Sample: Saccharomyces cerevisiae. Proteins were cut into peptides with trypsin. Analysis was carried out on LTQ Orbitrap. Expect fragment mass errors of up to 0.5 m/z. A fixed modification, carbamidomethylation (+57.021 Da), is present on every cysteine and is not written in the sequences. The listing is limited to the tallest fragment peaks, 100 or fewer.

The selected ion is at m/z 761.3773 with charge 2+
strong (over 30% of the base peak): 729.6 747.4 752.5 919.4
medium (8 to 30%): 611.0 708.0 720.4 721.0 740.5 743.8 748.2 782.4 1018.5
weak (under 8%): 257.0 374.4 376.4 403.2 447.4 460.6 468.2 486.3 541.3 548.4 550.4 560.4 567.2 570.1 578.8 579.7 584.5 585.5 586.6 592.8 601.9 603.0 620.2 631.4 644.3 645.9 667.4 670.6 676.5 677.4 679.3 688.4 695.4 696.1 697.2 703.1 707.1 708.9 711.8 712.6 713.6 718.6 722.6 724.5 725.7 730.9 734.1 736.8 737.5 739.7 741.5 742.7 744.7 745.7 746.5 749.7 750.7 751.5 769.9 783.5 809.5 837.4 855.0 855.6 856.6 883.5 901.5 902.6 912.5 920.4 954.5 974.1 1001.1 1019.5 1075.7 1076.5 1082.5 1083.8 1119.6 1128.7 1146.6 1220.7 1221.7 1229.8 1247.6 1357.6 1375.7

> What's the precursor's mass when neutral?
It is 1520.740 Da, since (m/z − 1.00728) × 2 gives that value.

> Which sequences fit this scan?
GLMTTVHSM(ox)TATQK 99%

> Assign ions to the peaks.
548.4 y(5)+ | 560.4 y(10)++ | 585.5 b(6)-H2O+ | 586.6 b(6)-H2O+ iso1 | 611.0 y(11)++ | 676.5 y(12)++ | 695.4 y(6)+ | 740.5 b(7)+ | 741.5 b(7)+ iso1 | 752.5 precursor-H2O++ | 782.4 y(7)+ | 783.5 y(7)+ iso1 | 901.5 y(8)-H2O+ | 902.6 y(8)-H2O+ iso1 | 919.4 y(8)+ | 920.4 y(8)+ iso1 | 1018.5 y(9)+ | 1019.5 y(9)+ iso1 | 1119.6 y(10)+ | 1146.6 b(11)+ | 1247.6 b(12)+ | 1357.6 b(13)-H2O+

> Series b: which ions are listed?
b7, b11 and b12.

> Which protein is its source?
Glyceraldehyde-3-phosphate dehydrogenase 1 (TDH1, P00360), residues 171 to 184; number of other genes with the same peptide: 1.